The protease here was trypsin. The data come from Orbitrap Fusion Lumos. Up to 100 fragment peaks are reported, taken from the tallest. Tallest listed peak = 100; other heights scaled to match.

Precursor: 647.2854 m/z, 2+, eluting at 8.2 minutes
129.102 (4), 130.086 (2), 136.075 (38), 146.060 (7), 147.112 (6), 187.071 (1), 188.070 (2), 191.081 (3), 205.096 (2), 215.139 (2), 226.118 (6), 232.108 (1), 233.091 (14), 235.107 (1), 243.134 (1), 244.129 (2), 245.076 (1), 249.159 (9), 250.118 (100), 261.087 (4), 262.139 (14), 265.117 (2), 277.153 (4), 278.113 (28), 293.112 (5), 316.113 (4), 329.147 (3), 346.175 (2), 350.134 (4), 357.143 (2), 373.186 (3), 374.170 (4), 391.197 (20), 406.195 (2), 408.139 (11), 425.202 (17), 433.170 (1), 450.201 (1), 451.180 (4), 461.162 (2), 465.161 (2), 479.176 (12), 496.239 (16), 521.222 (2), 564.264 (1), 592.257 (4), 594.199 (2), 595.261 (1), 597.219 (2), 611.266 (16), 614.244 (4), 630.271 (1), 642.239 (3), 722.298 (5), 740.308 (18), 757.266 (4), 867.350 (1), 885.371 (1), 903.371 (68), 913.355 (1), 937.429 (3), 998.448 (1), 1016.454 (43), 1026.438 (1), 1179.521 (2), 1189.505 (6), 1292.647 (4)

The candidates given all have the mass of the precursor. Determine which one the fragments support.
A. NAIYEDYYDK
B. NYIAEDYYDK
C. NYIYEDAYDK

Answer: C

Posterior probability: 0.99
Annotated peaks:
y1-H2O: 129.102
y1-NH3: 130.086
immonium Y: 136.075
y1: 147.112
DA internal: 187.071
AY internal: 235.107
y2-H2O: 244.129
ED internal: 245.076
YI-CO internal: 249.159
a2: 250.118
b2-NH3: 261.087
y2: 262.139
YE-CO internal: 265.117
YI internal: 277.153
b2: 278.113
YE internal: 293.112
EDA internal: 316.113
DAY internal: 350.134
b3-H2O: 373.186
b3-NH3: 374.170
b3: 391.197
IYE internal: 406.195
YED internal: 408.139
y3: 425.202
DAYD internal: 465.161
YEDA internal: 479.176
y4: 496.239
IYED internal: 521.222
y5: 611.266
y6-H2O: 722.298
y6: 740.308
y7: 903.371
y8-H2O: 998.448
y8: 1016.454
y9: 1179.521